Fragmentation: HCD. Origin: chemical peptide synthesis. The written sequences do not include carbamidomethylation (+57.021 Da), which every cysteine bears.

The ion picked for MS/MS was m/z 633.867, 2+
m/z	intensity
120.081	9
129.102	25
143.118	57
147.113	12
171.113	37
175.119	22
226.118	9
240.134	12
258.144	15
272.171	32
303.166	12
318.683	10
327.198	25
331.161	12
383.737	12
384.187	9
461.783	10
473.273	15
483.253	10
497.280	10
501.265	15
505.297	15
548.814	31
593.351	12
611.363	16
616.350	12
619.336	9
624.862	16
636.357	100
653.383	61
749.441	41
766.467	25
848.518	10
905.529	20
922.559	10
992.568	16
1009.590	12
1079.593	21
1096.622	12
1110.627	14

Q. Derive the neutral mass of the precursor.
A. (m/z − 1.00728) × 2 = 1265.719 Da.

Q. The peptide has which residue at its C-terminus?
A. It is arginine (R).

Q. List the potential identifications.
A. GLSSGVLPQRPR
Match probability: 0.99

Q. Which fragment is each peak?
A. y1+ +R = 175.119 | y2+ +P = 272.171 | y5+ +PQR = 653.383 | y6+ +L = 766.467 | y6++ = 383.737 | y8+ +GV = 922.559 | y8++ = 461.783 | y9+ +S = 1009.590 | y9++ = 505.297 | y10+ +S = 1096.622 | y10++ = 548.814 | b2+ +GL = 171.113 | b3+ +S = 258.144 | b6+ +SGV = 501.265 | y5-NH3+ = 636.357 | y6-NH3+ = 749.441 | y8-NH3+ = 905.529 | y9-NH3+ = 992.568 | y10-NH3+ = 1079.593 | b3-H2O+ = 240.134 | b5-H2O+ = 384.187 | b6-H2O+ = 483.253 | a2+ = 143.118 | a6+ = 473.273 | precursor-H2O++ = 624.862 | PQ internal = 226.118 | SSGV internal = 331.161

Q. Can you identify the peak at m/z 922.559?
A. The signal at m/z 922.559 is annotated y8+: the last 8 residues (GVLPQRPR), charge 1+.

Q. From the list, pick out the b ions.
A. b2, b3 and b6.

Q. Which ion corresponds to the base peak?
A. m/z 636.357 is y5-NH3+: the last 5 residues (PQRPR), charge 1+ after loss of ammonia.